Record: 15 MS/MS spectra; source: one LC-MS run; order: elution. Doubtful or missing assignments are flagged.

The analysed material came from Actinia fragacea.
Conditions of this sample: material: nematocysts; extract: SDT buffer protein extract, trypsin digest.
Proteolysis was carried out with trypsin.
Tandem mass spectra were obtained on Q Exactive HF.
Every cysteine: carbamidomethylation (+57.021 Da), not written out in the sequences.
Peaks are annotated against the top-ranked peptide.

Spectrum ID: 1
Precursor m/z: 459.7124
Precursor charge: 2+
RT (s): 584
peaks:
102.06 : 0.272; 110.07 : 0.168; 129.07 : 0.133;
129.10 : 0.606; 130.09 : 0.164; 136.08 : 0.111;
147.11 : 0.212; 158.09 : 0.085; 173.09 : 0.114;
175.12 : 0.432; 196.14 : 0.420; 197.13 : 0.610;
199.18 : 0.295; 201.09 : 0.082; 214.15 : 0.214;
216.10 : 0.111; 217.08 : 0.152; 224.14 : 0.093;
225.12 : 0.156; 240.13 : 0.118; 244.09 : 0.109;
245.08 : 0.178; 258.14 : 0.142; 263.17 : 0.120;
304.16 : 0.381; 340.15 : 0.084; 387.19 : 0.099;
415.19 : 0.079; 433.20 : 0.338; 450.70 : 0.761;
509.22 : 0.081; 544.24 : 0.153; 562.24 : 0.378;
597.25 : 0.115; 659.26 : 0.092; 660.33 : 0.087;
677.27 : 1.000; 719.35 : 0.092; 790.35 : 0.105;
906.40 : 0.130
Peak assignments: 102.06 -> imm. E, 158.09 -> y1-17, 175.12 -> y1, 214.15 -> a2, 217.08 -> internal DE-28, 224.14 -> b2-18, 225.12 -> b2-17, 245.08 -> internal DE, 304.16 -> y2, 340.15 -> b3-17, 415.19 -> y3-18, 433.20 -> y3, 450.70 -> p-18^2+, 544.24 -> y4-18, 562.24 -> y4, 597.25 -> b5-18, 659.26 -> y5-18, 677.27 -> y5, 790.35 -> y6
Peptide call: QLDEEER [0.99]
Calculated monoisotopic mass: 917.4090 Da
Explained intensity: 56%
Observed mass: 917.410 Da

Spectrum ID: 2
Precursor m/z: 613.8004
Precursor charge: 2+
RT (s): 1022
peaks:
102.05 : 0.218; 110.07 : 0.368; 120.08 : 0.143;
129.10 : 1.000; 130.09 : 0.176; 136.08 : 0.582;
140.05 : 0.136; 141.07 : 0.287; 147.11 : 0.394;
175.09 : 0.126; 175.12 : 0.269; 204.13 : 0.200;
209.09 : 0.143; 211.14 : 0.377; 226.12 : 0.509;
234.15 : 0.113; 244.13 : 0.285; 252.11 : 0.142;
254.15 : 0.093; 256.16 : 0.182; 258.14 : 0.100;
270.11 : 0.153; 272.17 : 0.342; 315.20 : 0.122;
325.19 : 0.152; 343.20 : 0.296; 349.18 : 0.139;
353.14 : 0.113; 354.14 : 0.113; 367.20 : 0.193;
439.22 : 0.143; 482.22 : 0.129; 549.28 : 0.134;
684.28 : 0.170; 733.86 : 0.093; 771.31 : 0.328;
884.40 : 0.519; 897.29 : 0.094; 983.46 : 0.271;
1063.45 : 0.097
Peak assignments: 129.10 -> y1-18, 130.09 -> y1-17, 136.08 -> imm. Y, 147.11 -> y1, 204.13 -> y2, 226.12 -> b2-18, 244.13 -> b2, 315.20 -> a3, 325.19 -> b3-18, 343.20 -> b3, 349.18 -> y3-18, 367.20 -> y3, 482.22 -> y4, 684.28 -> y6, 771.31 -> y7, 884.40 -> y8, 983.46 -> y9, 1063.45 -> b10-17
Peptide call: DKVLSSDDYGK [0.99]
Calculated monoisotopic mass: 1225.5826 Da
Explained intensity: 59%
Observed mass: 1225.586 Da

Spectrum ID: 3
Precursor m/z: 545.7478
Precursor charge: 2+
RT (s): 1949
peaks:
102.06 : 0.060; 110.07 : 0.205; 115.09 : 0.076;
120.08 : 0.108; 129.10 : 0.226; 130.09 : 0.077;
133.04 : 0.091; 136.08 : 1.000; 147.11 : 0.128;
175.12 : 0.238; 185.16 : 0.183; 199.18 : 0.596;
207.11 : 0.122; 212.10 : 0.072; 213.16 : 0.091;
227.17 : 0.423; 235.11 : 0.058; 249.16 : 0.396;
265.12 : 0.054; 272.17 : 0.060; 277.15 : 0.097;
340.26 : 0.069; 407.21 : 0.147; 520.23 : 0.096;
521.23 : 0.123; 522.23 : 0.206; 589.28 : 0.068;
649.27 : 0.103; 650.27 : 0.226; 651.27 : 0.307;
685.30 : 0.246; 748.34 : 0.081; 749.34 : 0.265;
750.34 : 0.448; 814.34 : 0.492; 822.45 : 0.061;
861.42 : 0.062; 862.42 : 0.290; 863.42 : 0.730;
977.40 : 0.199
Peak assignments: 102.06 -> imm. E, 136.08 -> imm. Y, 175.12 -> y1, 249.16 -> a2, 277.15 -> b2, 407.21 -> y3, 522.23 -> y4, 685.30 -> y5, 814.34 -> y6, 977.40 -> y7
Peptide call: LYEYDTMR [0.99]
Calculated monoisotopic mass: 1089.4801 Da
Explained intensity: 36%
Observed mass: 1089.481 Da
Another precursor seems to contribute: LIIVEGCQR (2+), giving 227.17 -> b2, 340.26 -> b3, 520.23 -> y4, 649.27 -> y5, 748.34 -> y6, 861.42 -> y7

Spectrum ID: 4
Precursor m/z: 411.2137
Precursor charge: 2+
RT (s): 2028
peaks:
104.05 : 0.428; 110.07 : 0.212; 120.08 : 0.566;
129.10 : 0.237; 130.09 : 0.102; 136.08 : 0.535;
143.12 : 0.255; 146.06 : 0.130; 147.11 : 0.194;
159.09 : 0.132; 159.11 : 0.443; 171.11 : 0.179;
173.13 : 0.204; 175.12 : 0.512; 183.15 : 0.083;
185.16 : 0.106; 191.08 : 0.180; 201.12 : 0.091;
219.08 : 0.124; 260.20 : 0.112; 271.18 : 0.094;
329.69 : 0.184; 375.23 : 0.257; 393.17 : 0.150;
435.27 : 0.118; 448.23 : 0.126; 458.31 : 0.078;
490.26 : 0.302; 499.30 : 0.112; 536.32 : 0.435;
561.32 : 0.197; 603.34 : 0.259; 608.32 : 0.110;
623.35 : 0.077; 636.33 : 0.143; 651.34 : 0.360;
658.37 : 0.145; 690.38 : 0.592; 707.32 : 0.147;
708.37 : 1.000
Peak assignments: 104.05 -> imm. M, 175.12 -> y1, 191.08 -> a2, 219.08 -> b2, 375.23 -> y3, 490.26 -> y4, 603.34 -> y5, 690.38 -> y6
Peptide call: MSIDLSR [0.99]
Calculated monoisotopic mass: 820.4113 Da
Explained intensity: 27%
Observed mass: 820.413 Da
Another precursor seems to contribute: LGDTFIR (2+), giving 171.11 -> b2, 435.27 -> y3, 536.32 -> y4, 651.34 -> y5, 708.37 -> y6

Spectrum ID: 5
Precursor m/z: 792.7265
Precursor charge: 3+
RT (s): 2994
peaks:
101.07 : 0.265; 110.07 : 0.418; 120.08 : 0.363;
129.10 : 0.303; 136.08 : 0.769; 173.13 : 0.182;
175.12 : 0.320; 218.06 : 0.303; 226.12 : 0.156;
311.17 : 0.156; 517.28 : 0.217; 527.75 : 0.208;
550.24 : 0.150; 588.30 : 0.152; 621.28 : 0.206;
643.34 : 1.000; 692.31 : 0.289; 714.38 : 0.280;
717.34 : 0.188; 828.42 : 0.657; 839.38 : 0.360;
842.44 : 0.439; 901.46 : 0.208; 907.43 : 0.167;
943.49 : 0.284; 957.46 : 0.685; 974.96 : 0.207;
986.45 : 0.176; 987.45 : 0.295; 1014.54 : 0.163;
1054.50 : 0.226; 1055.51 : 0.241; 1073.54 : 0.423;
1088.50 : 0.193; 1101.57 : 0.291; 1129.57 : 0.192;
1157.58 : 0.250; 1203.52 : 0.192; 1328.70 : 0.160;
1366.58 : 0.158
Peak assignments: 101.07 -> imm. Q, 110.07 -> imm. H, 129.10 -> y1-18, 173.13 -> a2, 311.17 -> b3-18, 517.28 -> y4, 717.34 -> b12^2+, 842.44 -> y7, 943.49 -> y8, 974.96 -> y16^2+, 1129.57 -> y9
Peptide call: LSQVHIEESSHWTPLDCPLK [0.90]
Calculated monoisotopic mass: 2375.1580 Da
Explained intensity: 24%
Observed mass: 2375.158 Da

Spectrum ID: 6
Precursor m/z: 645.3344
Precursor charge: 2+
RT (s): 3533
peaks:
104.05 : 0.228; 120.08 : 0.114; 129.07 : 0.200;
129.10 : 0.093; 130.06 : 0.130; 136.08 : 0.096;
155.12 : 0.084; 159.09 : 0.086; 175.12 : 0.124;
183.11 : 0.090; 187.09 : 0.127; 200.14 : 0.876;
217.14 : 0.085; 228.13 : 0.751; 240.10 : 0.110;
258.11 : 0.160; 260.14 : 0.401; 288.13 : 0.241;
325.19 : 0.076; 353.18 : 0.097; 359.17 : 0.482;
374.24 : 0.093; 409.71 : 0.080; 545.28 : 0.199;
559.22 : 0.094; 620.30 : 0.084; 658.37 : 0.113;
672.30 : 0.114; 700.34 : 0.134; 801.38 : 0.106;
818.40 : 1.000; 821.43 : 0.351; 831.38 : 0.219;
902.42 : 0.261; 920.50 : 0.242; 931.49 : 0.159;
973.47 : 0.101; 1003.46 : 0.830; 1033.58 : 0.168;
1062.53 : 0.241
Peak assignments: 159.09 -> imm. W, 175.12 -> y1
Peptide call: TAVEVLCWGVR [0.60]
Observed mass: 1288.654 Da
Another precursor seems to contribute: TWTAMNTYFR (2+), giving 288.13 -> b2, 700.34 -> y5, 831.38 -> y6, 902.42 -> y7, 1003.46 -> y8

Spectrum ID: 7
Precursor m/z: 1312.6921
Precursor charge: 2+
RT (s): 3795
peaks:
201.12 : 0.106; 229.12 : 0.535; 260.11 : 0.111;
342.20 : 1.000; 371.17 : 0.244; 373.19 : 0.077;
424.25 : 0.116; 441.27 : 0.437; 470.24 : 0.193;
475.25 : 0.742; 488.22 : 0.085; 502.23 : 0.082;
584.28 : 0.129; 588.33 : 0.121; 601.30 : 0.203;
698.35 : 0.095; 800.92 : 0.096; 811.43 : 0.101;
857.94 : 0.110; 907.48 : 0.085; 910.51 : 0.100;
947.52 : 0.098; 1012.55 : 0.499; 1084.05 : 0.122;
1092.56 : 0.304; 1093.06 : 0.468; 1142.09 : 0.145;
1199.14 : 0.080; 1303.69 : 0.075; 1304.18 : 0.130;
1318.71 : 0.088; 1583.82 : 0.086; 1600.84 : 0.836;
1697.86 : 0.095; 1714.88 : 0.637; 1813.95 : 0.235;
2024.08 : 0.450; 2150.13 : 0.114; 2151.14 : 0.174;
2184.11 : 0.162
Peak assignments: 201.12 -> a2, 229.12 -> b2, 260.11 -> internal VC, 342.20 -> b3, 371.17 -> internal CPI, 373.19 -> internal LVC, 424.25 -> internal PIVN, 441.27 -> b4, 470.24 -> internal LVCP, 475.25 -> y5, 588.33 -> y6, 601.30 -> b5, 698.35 -> b6, 800.92 -> y15^2+, 811.43 -> b7, 857.94 -> y16^2+, 907.48 -> y17^2+, 910.51 -> b8, 947.52 -> y9, 1012.55 -> y19^2+, 1084.05 -> y20-17^2+, 1092.56 -> y20^2+, 1093.06 -> y20^2+ isotope, 1142.09 -> y21^2+, 1303.69 -> p-18^2+, 1304.18 -> p-17^2+, 1318.71 -> y12, 1583.82 -> y15-17, 1600.84 -> y15, 1697.86 -> y16-17, 1714.88 -> y16, 1813.95 -> y17, 2024.08 -> y19, 2150.13 -> b19, 2151.14 -> b19 isotope, 2184.11 -> y20
Peptide call: DLLVCPIVNPGQTNRPVYLPSGSK [0.99]
Calculated monoisotopic mass: 2623.3792 Da
Explained intensity: 96%
Observed mass: 2623.370 Da

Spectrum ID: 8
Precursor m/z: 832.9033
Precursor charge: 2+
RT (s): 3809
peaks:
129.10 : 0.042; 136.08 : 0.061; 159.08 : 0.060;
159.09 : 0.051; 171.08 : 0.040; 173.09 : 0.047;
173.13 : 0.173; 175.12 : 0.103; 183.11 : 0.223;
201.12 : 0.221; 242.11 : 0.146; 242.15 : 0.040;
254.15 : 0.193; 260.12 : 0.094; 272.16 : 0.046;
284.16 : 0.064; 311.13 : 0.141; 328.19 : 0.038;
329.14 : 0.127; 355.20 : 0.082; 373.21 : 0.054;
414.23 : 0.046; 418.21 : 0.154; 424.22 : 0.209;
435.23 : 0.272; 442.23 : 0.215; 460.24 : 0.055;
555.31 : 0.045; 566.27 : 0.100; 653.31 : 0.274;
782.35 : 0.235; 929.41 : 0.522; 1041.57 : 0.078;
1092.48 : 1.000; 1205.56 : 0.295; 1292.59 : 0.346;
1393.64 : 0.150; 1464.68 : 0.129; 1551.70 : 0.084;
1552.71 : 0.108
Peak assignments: 136.08 -> imm. Y, 159.08 -> internal SA, 173.09 -> internal AT, 173.13 -> a2, 175.12 -> y1, 183.11 -> b2-18, 201.12 -> b2, 242.11 -> internal SAT-18, 254.15 -> b3-18, 260.12 -> internal SAT, 272.16 -> b3, 355.20 -> b4-18, 373.21 -> b4, 418.21 -> y3-17, 435.23 -> y3, 442.23 -> b5-18, 460.24 -> b5, 555.31 -> b6-18, 566.27 -> y4, 653.31 -> y5, 782.35 -> y6, 929.41 -> y7, 1092.48 -> y8, 1205.56 -> y9, 1292.59 -> y10, 1393.64 -> y11, 1464.68 -> y12, 1551.70 -> y13, 1552.71 -> y13 isotope
Peptide call: ISATSIYFESMPYR [0.99]
Calculated monoisotopic mass: 1663.7916 Da
Explained intensity: 86%
Observed mass: 1663.792 Da

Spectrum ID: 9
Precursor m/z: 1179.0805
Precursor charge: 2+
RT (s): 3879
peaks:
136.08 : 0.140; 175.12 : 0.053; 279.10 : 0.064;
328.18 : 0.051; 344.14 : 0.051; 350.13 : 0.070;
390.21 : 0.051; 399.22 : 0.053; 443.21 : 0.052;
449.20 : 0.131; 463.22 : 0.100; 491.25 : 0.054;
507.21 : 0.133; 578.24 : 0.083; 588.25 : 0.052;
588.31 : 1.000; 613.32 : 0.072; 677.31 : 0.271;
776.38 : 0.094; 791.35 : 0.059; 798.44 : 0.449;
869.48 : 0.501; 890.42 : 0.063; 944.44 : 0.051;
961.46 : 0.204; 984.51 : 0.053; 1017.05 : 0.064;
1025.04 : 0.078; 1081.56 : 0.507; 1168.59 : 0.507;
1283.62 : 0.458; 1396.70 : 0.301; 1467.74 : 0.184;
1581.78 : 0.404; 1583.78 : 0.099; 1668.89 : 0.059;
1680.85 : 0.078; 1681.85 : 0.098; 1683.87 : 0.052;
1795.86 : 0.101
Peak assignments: 136.08 -> imm. Y, 175.12 -> y1, 279.10 -> internal YD, 328.18 -> internal LDV, 344.14 -> internal DLD, 350.13 -> internal AYD, 390.21 -> y3, 443.21 -> internal DLDV, 449.20 -> b4, 463.22 -> internal AYDL, 491.25 -> y4, 507.21 -> internal YDLD, 588.31 -> y5, 677.31 -> b6, 776.38 -> b7, 798.44 -> y7, 869.48 -> y8, 890.42 -> b8, 944.44 -> b9-17, 961.46 -> b9, 984.51 -> y9, 1081.56 -> y10, 1168.59 -> y11, 1283.62 -> y12, 1396.70 -> y13, 1467.74 -> y14, 1581.78 -> y15, 1680.85 -> y16, 1681.85 -> y16 isotope, 1795.86 -> y17
Peptide call: VAYDLDVNAIDSPDAPIPTNTR [0.99]
Calculated monoisotopic mass: 2356.1547 Da
Explained intensity: 90%
Observed mass: 2356.146 Da

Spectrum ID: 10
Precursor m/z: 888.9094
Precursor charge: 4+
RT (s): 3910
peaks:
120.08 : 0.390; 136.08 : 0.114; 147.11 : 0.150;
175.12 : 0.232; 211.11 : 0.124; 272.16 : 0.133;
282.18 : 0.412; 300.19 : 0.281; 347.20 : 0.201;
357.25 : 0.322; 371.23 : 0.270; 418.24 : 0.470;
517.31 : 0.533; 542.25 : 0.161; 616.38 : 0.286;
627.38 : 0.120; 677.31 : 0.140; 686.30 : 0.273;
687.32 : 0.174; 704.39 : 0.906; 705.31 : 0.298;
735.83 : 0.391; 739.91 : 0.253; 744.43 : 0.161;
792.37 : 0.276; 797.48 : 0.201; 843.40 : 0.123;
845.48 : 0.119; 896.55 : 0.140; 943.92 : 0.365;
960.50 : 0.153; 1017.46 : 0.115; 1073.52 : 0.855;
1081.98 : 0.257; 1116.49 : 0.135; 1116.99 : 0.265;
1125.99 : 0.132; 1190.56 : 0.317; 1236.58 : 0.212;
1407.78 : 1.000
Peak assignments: 120.08 -> imm. F, 175.12 -> y1, 272.16 -> internal VAT, 347.20 -> y3, 371.23 -> internal VVAT, 418.24 -> y4, 517.31 -> y5, 616.38 -> y6, 686.30 -> b12^2+, 687.32 -> y13-17^2+, 735.83 -> b13^2+, 744.43 -> y7, 792.37 -> b14^2+, 845.48 -> y8, 943.92 -> b17^2+, 960.50 -> y9, 1017.46 -> b18^2+, 1081.98 -> b19^2+, 1116.49 -> b20-18^2+, 1116.99 -> b20-17^2+, 1190.56 -> y11
Peptide call: VADFEAHRDDSQVITSDFESLDDDTQVVATAR [0.90]
Calculated monoisotopic mass: 3551.6288 Da
Explained intensity: 48%
Observed mass: 3551.608 Da

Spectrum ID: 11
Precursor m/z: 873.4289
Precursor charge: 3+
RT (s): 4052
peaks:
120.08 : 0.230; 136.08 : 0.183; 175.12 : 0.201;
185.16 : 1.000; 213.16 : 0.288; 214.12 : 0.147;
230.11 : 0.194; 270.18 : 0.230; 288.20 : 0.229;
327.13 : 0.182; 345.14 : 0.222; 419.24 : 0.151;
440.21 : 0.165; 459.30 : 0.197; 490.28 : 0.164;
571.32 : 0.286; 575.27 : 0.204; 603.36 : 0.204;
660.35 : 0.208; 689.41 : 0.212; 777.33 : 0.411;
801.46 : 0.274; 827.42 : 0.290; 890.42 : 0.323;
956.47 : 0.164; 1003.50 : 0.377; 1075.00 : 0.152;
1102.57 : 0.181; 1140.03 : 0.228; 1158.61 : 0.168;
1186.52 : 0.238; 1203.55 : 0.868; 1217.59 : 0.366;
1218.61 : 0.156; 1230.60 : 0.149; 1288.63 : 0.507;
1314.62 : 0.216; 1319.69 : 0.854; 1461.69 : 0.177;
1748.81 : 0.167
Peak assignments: 120.08 -> imm. F, 175.12 -> y1, 185.16 -> a2, 213.16 -> b2, 270.18 -> b3, 827.42 -> y7, 956.47 -> y8, 1075.00 -> y18^2+, 1186.52 -> y10, 1203.55 -> y21^2+, 1314.62 -> y11, 1461.69 -> y12, 1748.81 -> y14
Peptide call: VIGAEDATITWFKDDEPLEESPR [0.90]
Calculated monoisotopic mass: 2617.2548 Da
Explained intensity: 38%
Observed mass: 2617.265 Da

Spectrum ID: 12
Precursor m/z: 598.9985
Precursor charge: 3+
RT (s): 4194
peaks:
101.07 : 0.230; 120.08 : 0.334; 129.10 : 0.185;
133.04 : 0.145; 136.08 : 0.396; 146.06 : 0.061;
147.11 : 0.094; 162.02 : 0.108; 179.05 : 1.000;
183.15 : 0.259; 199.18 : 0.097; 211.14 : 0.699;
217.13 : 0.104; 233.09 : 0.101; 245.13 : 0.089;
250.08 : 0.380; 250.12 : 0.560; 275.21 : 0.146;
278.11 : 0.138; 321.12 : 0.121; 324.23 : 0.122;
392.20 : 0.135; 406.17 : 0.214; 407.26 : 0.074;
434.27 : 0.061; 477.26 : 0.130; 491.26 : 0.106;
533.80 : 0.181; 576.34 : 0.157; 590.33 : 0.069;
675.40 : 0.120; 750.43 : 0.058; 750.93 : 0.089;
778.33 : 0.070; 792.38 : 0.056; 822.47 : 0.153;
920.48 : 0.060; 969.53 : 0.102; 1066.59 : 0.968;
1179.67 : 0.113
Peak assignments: 101.07 -> imm. Q, 120.08 -> imm. F, 129.10 -> y1-18, 136.08 -> imm. Y, 147.11 -> y1, 183.15 -> internal PL-28, 211.14 -> internal PL, 217.13 -> internal PF-28, 245.13 -> internal PF, 250.12 -> a2, 275.21 -> y2, 278.11 -> b2, 324.23 -> internal PLI, 392.20 -> internal PFF, 406.17 -> b3, 477.26 -> y4, 491.26 -> internal PFFV, 533.80 -> y9^2+, 576.34 -> y5, 590.33 -> internal PFFVV, 675.40 -> y6, 750.43 -> y13-18^2+, 750.93 -> y13-17^2+, 822.47 -> y7, 969.53 -> y8, 1066.59 -> y9, 1179.67 -> y10
Peptide call: NYQPLIPFFVVSDKK [0.99]
Calculated monoisotopic mass: 1793.9716 Da
Explained intensity: 72%
Observed mass: 1793.974 Da

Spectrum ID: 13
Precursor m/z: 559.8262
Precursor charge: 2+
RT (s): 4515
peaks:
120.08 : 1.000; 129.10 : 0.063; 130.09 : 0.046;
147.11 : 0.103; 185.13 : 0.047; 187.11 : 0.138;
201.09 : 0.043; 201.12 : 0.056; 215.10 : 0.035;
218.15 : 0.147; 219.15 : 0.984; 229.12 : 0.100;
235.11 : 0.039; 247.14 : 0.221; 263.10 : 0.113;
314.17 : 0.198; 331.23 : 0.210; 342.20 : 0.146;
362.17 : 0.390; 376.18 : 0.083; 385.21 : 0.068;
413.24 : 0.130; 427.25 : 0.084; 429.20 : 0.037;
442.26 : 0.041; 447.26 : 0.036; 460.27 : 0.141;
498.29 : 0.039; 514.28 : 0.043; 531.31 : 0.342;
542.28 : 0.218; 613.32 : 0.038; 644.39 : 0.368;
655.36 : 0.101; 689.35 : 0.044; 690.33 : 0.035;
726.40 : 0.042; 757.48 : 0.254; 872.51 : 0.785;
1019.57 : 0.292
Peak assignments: 120.08 -> imm. F, 129.10 -> y1-18, 130.09 -> y1-17, 147.11 -> y1, 185.13 -> internal LA, 201.09 -> internal AE, 201.12 -> y2-17, 218.15 -> y2, 219.15 -> a2, 229.12 -> internal DL, 235.11 -> internal FD-28, 247.14 -> b2, 263.10 -> internal FD, 314.17 -> internal LAE, 331.23 -> y3, 342.20 -> internal DLL, 362.17 -> b3, 376.18 -> internal FDL, 385.21 -> internal AELA, 413.24 -> internal DLLA, 427.25 -> internal LLAE, 442.26 -> y4-18, 460.27 -> y4, 514.28 -> y5-17, 531.31 -> y5, 644.39 -> y6, 757.48 -> y7, 872.51 -> y8, 1019.57 -> y9
Peptide call: VFDLLAELAK [0.99]
Calculated monoisotopic mass: 1117.6383 Da
Explained intensity: 90%
Observed mass: 1117.638 Da

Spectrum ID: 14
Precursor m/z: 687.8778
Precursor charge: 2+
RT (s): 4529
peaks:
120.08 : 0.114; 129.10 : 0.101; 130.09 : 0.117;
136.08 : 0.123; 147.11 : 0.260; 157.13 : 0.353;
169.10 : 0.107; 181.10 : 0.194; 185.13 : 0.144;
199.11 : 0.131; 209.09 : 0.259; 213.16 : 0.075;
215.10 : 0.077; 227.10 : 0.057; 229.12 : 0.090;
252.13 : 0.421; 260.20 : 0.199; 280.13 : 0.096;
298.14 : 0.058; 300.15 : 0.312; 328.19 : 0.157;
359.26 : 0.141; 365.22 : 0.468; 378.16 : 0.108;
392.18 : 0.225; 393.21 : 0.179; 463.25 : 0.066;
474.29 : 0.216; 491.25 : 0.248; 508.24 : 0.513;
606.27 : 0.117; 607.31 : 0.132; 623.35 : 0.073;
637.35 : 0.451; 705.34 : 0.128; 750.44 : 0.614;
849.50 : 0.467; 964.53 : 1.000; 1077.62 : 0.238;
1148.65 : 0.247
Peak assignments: 129.10 -> y1-18, 130.09 -> y1-17, 136.08 -> imm. Y, 147.11 -> y1, 157.13 -> internal AL-28, 169.10 -> internal PA, 185.13 -> internal AL, 199.11 -> a2, 209.09 -> b2-18, 213.16 -> internal VL, 215.10 -> internal DV, 227.10 -> b2, 229.12 -> internal LD, 260.20 -> y2, 280.13 -> b3-18, 298.14 -> b3, 300.15 -> internal ALD, 328.19 -> internal LDV, 359.26 -> y3, 378.16 -> internal YDV, 392.18 -> internal LYD, 393.21 -> b4-18, 474.29 -> y4, 491.25 -> internal DVLY, 508.24 -> b5-18, 607.31 -> b6-18, 623.35 -> y11^2+, 637.35 -> y5, 750.44 -> y6, 849.50 -> y7, 964.53 -> y8, 1077.62 -> y9, 1148.65 -> y10
Peptide call: EPALDVLYDVIK [0.99]
Calculated monoisotopic mass: 1373.7442 Da
Explained intensity: 83%
Observed mass: 1373.741 Da

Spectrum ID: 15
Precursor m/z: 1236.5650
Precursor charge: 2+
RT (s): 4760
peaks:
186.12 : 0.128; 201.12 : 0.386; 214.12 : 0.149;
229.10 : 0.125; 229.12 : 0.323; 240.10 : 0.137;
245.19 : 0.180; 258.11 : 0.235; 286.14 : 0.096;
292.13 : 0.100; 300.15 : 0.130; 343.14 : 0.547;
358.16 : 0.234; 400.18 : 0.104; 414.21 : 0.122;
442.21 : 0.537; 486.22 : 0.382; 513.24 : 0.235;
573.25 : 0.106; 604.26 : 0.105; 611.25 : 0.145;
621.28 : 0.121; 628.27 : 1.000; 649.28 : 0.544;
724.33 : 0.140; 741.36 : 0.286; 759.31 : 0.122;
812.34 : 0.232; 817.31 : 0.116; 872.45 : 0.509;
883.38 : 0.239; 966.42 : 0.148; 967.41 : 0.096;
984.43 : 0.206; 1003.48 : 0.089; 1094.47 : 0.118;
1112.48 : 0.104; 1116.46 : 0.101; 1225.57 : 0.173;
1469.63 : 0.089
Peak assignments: 186.12 -> internal NV-28, 201.12 -> a2, 214.12 -> internal NV, 229.10 -> internal MP, 229.12 -> b2, 240.10 -> internal EQ-18, 245.19 -> y2, 258.11 -> internal EQ, 286.14 -> internal VAD, 292.13 -> internal QY, 300.15 -> internal ADL, 343.14 -> internal PMN, 358.16 -> b3, 400.18 -> internal NVAD, 442.21 -> internal PMNV, 486.22 -> b4, 513.24 -> internal PMNVA, 621.28 -> a5, 628.27 -> internal PMNVAD, 649.28 -> b5, 812.34 -> b6, 872.45 -> y8, 883.38 -> b7, 966.42 -> b8-18, 967.41 -> b8-17, 984.43 -> b8, 1003.48 -> y9, 1094.47 -> b9-18, 1112.48 -> b9, 1225.57 -> b10, 1469.63 -> b12
Peptide call: DIEQYYATQIDEMPMNVADLI [0.99]
Calculated monoisotopic mass: 2471.1236 Da
Explained intensity: 86%
Observed mass: 2471.115 Da